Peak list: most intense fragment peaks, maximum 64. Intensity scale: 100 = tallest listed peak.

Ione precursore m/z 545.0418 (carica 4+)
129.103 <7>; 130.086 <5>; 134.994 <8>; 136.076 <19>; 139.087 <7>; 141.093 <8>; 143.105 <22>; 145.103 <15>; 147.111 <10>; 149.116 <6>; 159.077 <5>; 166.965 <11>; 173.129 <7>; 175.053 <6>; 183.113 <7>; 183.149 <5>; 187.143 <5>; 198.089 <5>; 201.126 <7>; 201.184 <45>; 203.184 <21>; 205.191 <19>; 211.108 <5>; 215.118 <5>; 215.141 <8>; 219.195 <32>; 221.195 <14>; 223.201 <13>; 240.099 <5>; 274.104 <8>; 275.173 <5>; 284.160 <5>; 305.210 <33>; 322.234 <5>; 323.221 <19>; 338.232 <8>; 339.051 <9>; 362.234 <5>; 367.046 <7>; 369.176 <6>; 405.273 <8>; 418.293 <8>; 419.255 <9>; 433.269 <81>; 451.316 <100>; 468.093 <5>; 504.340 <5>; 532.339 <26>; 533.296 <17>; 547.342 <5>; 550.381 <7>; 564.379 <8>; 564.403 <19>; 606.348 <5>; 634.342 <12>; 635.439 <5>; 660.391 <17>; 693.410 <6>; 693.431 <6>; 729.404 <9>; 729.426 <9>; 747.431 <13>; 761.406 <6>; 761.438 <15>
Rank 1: [iTRAQ8plex]-GGNTMTGDAIDYLIK[iTRAQ8plex] (90%)
Precursor mass error: -12.8 ppm
Intensity explained: 27%
Backbone bonds with an ion: 6 of 14
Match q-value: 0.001
Taxon: Felis catus
Order not shown by the fragments: M5-L13
Ions assigned: 451.316 is y1; 564.403 is y2; 362.234 is b1; 419.255 is b2; 533.296 is b3; 634.342 is b4; 606.348 is a4; 274.104 is TGD internal; 136.076 is imm(Y); 305.210 is intact tag

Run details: The sample was obtained from Felis catus. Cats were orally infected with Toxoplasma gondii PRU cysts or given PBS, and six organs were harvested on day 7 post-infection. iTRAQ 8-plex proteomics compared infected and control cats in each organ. Recorded for this sample: time: 7 days post-infection. The protease here was trypsin. Instrument for these spectra: TripleTOF 5600.